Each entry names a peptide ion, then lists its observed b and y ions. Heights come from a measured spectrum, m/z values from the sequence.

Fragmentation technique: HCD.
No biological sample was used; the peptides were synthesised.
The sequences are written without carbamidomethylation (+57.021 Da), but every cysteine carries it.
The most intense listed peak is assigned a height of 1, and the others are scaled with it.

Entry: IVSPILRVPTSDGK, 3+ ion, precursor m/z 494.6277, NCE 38
m/z:147.113, height:0.250, id:y1
m/z:204.134, height:1.000, id:y2
m/z:213.160, height:0.430, id:b2
m/z:300.192, height:0.050, id:b3
m/z:319.161, height:0.170, id:y3
m/z:406.193, height:0.150, id:y4
m/z:430.235, height:0.010, id:y8 2+
m/z:486.777, height:0.120, id:y9 2+
m/z:507.241, height:0.070, id:y5
m/z:543.319, height:0.130, id:y10 2+
m/z:591.846, height:0.490, id:y11 2+
m/z:604.294, height:0.260, id:y6
m/z:635.362, height:0.520, id:y12 2+
m/z:684.896, height:0.040, id:y13 2+
m/z:703.362, height:0.060, id:y7
m/z:859.463, height:0.090, id:y8
m/z:972.547, height:0.180, id:y9
m/z:1085.631, height:0.110, id:y10
m/z:1182.684, height:0.060, id:y11

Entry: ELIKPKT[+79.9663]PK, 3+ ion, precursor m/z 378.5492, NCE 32
m/z:147.113, height:0.300, id:y1
m/z:244.166, height:1.000, id:y2
m/z:291.186, height:0.170, id:b5 2+
m/z:325.667, height:0.110, id:y5 2+
m/z:389.715, height:0.170, id:y6 2+
m/z:425.180, height:0.050, id:y3
m/z:446.257, height:0.040, id:y7 2+
m/z:553.275, height:0.060, id:y4
m/z:650.327, height:0.980, id:y5
m/z:778.422, height:0.030, id:y6

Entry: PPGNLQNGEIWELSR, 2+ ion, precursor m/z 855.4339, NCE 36
m/z:175.119, height:0.400, id:y1
m/z:195.113, height:0.100, id:b2
m/z:252.134, height:0.129, id:b3
m/z:262.151, height:0.257, id:y2
m/z:366.177, height:0.343, id:b4
m/z:375.235, height:0.500, id:y3
m/z:479.261, height:0.171, id:b5
m/z:504.278, height:0.286, id:y4
m/z:607.320, height:0.171, id:b6
m/z:690.357, height:0.586, id:y5
m/z:721.363, height:0.071, id:b7
m/z:803.441, height:0.543, id:y6
m/z:806.908, height:0.443, id:y14 2+
m/z:907.427, height:0.243, id:b9
m/z:932.484, height:0.171, id:y7
m/z:989.505, height:0.829, id:y8
m/z:1020.511, height:0.229, id:b10
m/z:1103.548, height:1.000, id:y9
m/z:1206.590, height:0.057, id:b11
m/z:1231.607, height:0.686, id:y10
m/z:1335.633, height:0.071, id:b12
m/z:1344.691, height:0.286, id:y11
m/z:1458.734, height:0.086, id:y12
m/z:1515.755, height:0.243, id:y13
m/z:1612.808, height:0.143, id:y14

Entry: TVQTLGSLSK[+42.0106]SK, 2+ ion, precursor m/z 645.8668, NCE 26
m/z:147.113, height:0.030, id:y1
m/z:201.123, height:0.230, id:b2
m/z:234.145, height:0.060, id:y2
m/z:329.182, height:0.190, id:b3
m/z:404.250, height:0.070, id:y3
m/z:430.230, height:0.130, id:b4
m/z:431.256, height:0.030, id:y8 2+
m/z:491.282, height:0.190, id:y4
m/z:543.314, height:0.040, id:b5
m/z:545.809, height:0.260, id:y10 2+
m/z:600.335, height:0.010, id:b6
m/z:604.366, height:0.110, id:y5
m/z:687.367, height:0.010, id:b7
m/z:691.398, height:0.150, id:y6
m/z:748.420, height:1.000, id:y7
m/z:861.504, height:0.310, id:y8
m/z:962.552, height:0.490, id:y9
m/z:1090.610, height:0.300, id:y10

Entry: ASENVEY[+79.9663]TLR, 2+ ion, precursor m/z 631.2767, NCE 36
m/z:159.076, height:0.150, id:b2
m/z:175.119, height:0.300, id:y1
m/z:288.119, height:0.020, id:b3
m/z:288.203, height:0.110, id:y2
m/z:389.251, height:0.140, id:y3
m/z:402.162, height:0.060, id:b4
m/z:430.699, height:0.020, id:y6 2+
m/z:501.230, height:0.030, id:b5
m/z:632.280, height:0.570, id:y4
m/z:761.323, height:1.000, id:y5
m/z:860.391, height:0.540, id:y6
m/z:974.434, height:0.420, id:y7
m/z:1103.477, height:0.050, id:y8